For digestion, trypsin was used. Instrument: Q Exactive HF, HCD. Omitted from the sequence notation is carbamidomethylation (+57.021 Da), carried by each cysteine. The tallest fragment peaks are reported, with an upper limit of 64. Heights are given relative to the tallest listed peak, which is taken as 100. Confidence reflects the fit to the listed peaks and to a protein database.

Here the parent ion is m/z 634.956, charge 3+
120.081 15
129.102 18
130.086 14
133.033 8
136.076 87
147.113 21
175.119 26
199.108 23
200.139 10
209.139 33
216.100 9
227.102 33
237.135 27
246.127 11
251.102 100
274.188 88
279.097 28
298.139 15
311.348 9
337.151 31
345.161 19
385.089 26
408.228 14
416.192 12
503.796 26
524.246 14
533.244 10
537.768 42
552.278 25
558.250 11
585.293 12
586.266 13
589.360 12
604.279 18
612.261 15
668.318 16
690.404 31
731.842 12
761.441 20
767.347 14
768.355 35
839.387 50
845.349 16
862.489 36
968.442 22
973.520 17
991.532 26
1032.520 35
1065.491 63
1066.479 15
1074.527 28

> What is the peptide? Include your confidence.
CLASTAYAPEATDYDVR [firm, 99%]

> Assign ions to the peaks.
136.076,Imm-Y
175.119,y1
246.127,a2
274.188,y2
298.139,internal APE
345.161,b3
524.246,y9-H2O++
533.244,b5
552.278,y4
586.266,b6-H2O
604.279,b6
767.347,b7
768.355,y6
839.387,y7
968.442,y8
1065.491,y9

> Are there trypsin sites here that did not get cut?
None present.

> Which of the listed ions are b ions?
b3, b5, b6 and b7.

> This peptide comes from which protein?
Lysyl oxidase homolog 1 (LOXL1, Q08397), residues 401 to 417.

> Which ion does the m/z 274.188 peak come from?
It is y2 at m/z 274.188: the last 2 residues (VR), charge 1+.